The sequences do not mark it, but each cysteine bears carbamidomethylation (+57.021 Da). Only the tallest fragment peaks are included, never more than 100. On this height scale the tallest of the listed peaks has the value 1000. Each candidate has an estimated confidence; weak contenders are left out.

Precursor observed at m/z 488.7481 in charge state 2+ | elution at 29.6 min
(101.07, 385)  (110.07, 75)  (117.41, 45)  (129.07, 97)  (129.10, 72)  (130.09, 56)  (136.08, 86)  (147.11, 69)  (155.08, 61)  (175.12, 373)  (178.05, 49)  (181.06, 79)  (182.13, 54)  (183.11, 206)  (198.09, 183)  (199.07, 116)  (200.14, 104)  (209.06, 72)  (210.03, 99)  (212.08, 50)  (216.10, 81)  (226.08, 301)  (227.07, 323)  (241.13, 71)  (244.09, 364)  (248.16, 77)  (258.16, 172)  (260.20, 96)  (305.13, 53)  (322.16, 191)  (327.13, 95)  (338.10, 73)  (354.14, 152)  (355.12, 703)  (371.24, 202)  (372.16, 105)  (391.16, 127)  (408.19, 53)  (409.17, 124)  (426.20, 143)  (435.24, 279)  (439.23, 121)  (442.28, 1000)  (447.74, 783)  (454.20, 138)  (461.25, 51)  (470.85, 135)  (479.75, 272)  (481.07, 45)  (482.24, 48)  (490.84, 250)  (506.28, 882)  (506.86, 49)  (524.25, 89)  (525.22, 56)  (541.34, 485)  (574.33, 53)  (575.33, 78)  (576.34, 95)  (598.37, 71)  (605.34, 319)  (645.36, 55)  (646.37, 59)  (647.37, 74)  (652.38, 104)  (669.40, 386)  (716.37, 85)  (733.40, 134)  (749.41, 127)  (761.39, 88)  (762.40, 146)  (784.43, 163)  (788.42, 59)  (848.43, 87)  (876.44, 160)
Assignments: y1 at 175.12, y2 at 322.16, y3 at 435.24, y4 at 506.28, y5 at 605.34, y6 at 733.40, y7 at 848.43, b2 at 244.09, b3 at 372.16, y2-64 at 258.16, y2-17 at 305.13, y3-64 at 371.24, y4-64 at 442.28, y5-64 at 541.34, y6-64 at 669.40, y6-17 at 716.37, y7-64 at 784.43, b2-18 at 226.08, b2-17 at 227.07, b3-18 at 354.14, b3-17 at 355.12, b4-17 at 454.20, b5-18 at 524.25, b5-17 at 525.22, a1 at 101.07, a2 at 216.10, parent-18(2+) at 479.75
Proposed peptide: QDQVAIM[Oxidation]R 0.99
Modifications: oxidation on M7; Chemical formula: C39H69N13O14S; Mass error: +0.9 ppm; Measured neutral mass: 975.482 Da; Order taken from the database: none

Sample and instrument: The protease used was trypsin. Instrument used: Q Exactive. Fragmentation used: HCD.